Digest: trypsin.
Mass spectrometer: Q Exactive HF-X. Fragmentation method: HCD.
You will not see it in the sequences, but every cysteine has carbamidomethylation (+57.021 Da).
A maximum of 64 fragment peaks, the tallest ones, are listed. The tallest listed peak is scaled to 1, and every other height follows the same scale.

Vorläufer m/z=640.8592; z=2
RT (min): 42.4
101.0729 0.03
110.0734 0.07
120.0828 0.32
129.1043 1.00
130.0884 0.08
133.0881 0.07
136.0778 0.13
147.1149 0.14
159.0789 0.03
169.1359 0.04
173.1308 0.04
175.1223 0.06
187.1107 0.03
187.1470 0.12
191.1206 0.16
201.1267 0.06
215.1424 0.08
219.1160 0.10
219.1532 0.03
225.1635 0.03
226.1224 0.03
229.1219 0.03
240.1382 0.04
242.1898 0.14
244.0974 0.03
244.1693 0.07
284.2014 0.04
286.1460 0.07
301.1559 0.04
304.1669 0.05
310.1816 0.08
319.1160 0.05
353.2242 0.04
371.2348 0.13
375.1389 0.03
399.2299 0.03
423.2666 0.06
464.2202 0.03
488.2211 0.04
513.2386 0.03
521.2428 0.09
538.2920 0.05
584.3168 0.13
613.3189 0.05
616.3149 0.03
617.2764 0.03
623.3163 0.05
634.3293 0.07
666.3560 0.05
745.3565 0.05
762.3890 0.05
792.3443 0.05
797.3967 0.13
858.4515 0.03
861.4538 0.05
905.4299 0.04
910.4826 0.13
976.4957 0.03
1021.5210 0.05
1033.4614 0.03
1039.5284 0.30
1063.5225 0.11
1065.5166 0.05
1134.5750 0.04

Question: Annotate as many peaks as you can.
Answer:
  101.0729 Imm-Q
  129.1043 y1-H2O
  130.0884 y1-NH3
  136.0778 Imm-Y
  147.1149 y1
  225.1635 b2-NH3
  242.1898 b2
  310.1816 y2
  353.2242 b3-H2O
  371.2348 b3
  375.1389 internal MQD
  423.2666 y3
  488.2211 internal IMQD
  538.2920 y4
  584.3168 y9²⁺
  666.3560 y5
  797.3967 y6
  858.4515 b7
  910.4826 y7
  1021.5210 y8-H2O
  1039.5284 y8

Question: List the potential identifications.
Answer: LKEIMQDIYK
Confidence: near certain

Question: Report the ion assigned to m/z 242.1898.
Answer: m/z: 242.1898 | Ion: b2 | Description: the first 2 residues (LK), charge 1+

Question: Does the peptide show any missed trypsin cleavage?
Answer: 1, located after K2.

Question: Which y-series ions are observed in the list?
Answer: y1, y2, y3, y4, y5, y6, y7, y8 and y9.